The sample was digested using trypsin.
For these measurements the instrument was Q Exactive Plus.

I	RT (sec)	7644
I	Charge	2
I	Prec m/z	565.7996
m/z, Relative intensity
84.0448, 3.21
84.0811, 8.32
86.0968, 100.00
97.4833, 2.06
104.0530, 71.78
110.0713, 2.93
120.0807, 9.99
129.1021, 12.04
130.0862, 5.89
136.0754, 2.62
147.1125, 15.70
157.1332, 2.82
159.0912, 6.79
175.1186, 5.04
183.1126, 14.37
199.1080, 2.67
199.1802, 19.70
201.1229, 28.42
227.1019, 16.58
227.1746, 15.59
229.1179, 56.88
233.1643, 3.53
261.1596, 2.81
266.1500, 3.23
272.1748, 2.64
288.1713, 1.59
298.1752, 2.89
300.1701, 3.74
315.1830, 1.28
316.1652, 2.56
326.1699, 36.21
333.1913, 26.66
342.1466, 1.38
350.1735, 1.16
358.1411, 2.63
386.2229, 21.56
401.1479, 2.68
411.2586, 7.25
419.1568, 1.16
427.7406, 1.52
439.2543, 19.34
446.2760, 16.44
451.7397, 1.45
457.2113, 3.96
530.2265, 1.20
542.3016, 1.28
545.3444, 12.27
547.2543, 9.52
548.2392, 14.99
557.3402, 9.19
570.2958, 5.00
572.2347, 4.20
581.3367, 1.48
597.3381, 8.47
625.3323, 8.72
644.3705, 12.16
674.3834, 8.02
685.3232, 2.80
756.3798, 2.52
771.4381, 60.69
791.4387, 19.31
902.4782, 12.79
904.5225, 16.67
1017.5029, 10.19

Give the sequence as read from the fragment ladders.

From precursor m/z 565.7996 and charge 2+, the neutral mass comes to 1129.585 Da.

y series from the C-terminal end, starting value H2O + H+ (19.018):
y1 147.1125: +128.0947 = K
y2 333.1913: +186.0788 = W
y3 446.2760: +113.0847 = L/I
y4 545.3444: +99.0684 = V
y5 674.3834: +129.0390 = E
y6 771.4381: +97.0547 = P
y7 902.4782: +131.0401 = M
y8 1017.5029: +115.0247 = D
From the last y ion up to MH+: 113.09 = L/I

b ladder from the N-terminus, baseline proton = 1.007:
b2 229.1179: +228.1106 = a gap (could be D + L/I, or E + V, or M + P, in either order)
b4 457.2113: +228.0934 = a gap (could be D + L/I, or E + V, or M + P, or N + N, in either order)
b6 685.3232: +228.1119 = a gap (could be D + L/I, or E + V, or M + P, in either order)
MH+ less water exceeds the last b ion by 427.26, corresponding to residues left unassigned

The peptide comes out as LDMPEVLWK, calculated mass 1129.584 Da. The mass differences alone cannot distinguish L from I.

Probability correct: 0.99
Explained peaks: imm(L/I) at 86.0968; imm(M) at 104.0530; y6 at 771.4381; b2 at 229.1179; int PEV at 326.1699; a2 at 201.1229; y2 at 333.1913; y6 2+ at 386.2229; int PEVL at 439.2543; int PE at 227.1019; y3 at 446.2760; y1 at 147.1125; y7 at 902.4782; y4 at 545.3444; y1-H2O at 129.1021; y8 at 1017.5029; int PEVLW at 625.3323; imm(K-NH3) at 84.0811; y5 at 674.3834; imm(W) at 159.0912; y1-NH3 at 130.0862; b4 at 457.2113; int LW at 300.1701; imm(E-H2O) at 84.0448; b6 at 685.3232; int PE-CO at 199.1080; int LW-CO at 272.1748; int MPE at 358.1411; y2-NH3 at 316.1652; y7 2+ at 451.7397; b3-H2O at 342.1466; y2-H2O at 315.1830